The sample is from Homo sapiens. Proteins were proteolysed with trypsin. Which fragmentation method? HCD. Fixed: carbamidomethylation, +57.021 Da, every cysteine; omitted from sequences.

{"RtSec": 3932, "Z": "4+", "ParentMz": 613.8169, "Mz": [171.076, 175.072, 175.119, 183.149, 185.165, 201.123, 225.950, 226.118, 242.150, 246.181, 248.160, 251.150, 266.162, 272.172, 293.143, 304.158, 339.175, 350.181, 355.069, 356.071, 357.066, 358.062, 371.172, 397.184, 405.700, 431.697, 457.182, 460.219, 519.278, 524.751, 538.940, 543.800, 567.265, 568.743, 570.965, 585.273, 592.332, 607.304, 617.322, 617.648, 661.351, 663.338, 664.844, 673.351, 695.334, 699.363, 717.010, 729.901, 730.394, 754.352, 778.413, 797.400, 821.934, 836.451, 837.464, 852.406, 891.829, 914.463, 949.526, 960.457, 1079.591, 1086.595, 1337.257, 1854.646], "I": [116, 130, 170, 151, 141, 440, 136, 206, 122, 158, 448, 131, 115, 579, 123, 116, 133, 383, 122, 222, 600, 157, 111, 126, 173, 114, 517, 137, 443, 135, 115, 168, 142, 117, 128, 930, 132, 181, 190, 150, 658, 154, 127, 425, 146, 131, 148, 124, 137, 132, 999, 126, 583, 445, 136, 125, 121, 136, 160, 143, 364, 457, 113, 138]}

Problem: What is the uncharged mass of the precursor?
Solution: It comes to 2451.238 Da, via (m/z − 1.00728) × 4.

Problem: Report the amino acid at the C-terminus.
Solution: K, lysine.

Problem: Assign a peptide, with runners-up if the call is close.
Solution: KHGFDPQSPLCVHIMLSGTVTK 99%

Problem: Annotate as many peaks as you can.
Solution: y2 (248.160), y6 (592.332), y8 (836.451), y9 (949.526), y10 (1086.595), y10++ (543.800), y12++ (673.351), y13++ (729.901), y14++ (778.413), y14+++ (519.278), y15++ (821.934), b2 (266.162), b5 (585.273), b5++ (293.143), b7++ (405.700), y12-NH3++ (664.844), b5-H2O (567.265), b7-NH3++ (397.184), int(LS) (201.123), int(PQ) (226.118), int(HI) (251.150), int(PLC) (371.172), int(HGFD) (457.182), int(PLCVH) (607.304)

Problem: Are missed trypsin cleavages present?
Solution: Missed after K1; count 1.